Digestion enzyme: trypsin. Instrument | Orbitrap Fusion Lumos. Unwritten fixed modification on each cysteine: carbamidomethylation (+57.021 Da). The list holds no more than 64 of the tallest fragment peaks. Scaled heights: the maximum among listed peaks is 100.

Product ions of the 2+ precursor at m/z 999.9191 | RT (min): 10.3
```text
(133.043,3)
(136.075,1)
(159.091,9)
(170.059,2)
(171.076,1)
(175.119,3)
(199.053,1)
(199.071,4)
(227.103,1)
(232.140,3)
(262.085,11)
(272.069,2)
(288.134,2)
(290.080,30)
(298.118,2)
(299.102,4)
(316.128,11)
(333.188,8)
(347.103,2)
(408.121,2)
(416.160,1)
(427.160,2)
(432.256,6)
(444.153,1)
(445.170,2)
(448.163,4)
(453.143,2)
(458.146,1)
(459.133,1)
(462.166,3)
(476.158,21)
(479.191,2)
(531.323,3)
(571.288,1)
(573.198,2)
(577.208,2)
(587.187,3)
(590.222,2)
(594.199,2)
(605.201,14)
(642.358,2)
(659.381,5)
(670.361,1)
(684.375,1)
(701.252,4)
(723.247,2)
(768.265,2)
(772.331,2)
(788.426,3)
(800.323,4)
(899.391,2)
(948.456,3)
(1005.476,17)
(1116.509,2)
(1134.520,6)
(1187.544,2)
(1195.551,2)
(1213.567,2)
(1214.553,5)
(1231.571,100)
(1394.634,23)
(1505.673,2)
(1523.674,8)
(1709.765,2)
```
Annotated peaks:
a1 133.04
Imm-Y 136.08
Imm-W 159.09
y1 175.12
internal PE 227.10
y2 232.14
a2 262.09
b2-H2O 272.07
internal EW-CO 288.13
b2 290.08
internal EW-H2O 298.12
internal EW 316.13
y3 333.19
internal EGC 347.10
internal EWE-H2O 427.16
y4 432.26
internal PEGC 444.15
internal EWE 445.17
a3 448.16
b3-H2O 458.15
b3 476.16
internal WEY 479.19
y5 531.32
internal PEGCE 573.20
a4 577.21
b4-H2O 587.19
b4 605.20
y6-NH3 642.36
y6 659.38
internal PEGCEQ 701.25
b5 768.27
y7 788.43
y8 948.46
y9 1005.48
y10-H2O 1116.51
y10 1134.52
y11-H2O 1213.57
y11-NH3 1214.55
y11 1231.57
y12 1394.63
y13-H2O 1505.67
y13 1523.67
y14 1709.77
Possible sequences:
  CEWEYPEGCEQVVTGR (0.99)
Modified residues: only the fixed ones | Formula: C84H123N23O30S2 | Monoisotopic mass: 1997.8248 Da | Mass error: -0.6 ppm | Explained intensity: 89% | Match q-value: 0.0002